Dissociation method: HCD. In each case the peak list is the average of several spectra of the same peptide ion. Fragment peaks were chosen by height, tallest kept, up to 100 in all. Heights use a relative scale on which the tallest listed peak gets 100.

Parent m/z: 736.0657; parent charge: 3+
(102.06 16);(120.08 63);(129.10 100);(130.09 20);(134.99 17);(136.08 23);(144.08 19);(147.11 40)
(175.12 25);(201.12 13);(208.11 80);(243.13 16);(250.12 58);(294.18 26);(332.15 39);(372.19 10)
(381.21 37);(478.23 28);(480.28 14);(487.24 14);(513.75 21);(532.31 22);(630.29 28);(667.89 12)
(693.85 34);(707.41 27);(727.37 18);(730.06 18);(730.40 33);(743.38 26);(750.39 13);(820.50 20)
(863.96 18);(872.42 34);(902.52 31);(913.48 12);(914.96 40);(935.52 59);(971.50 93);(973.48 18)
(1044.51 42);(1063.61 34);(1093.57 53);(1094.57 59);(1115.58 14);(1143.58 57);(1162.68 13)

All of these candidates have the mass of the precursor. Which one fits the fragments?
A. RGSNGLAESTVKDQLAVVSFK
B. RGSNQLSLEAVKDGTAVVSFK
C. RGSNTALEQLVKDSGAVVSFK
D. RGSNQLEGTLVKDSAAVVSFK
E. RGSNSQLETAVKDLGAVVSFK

Candidate E. b and y ions matched to peaks: 11 for A, 9 for B, 9 for C, 8 for D and 23 for E.

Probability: 99%
What each peak is: y1-18 at 129.10, b4(2+) at 208.11, imm. F at 120.08, y9 at 935.52, b11 at 1143.58, b10 at 1044.51, y1 at 147.11, y3 at 381.21, b8 at 872.42, b13(2+) at 693.85, y10 at 1063.61, parent-17(3+) at 730.40, b6 at 630.29, b9-18(2+) at 478.23, y7 at 707.41, y2 at 294.18, b7 at 743.38, y10(2+) at 532.31, b10-18(2+) at 513.75, y1-17 at 130.09, y8 at 820.50, b17(2+) at 863.96, parent-18(3+) at 730.06, b9 at 973.48, imm. E at 102.06, int. LE at 243.13, y4 at 480.28, b9(2+) at 487.24, a11 at 1115.58, b14(2+) at 750.39, y11 at 1162.68, y13(2+) at 667.89, b7(2+) at 372.19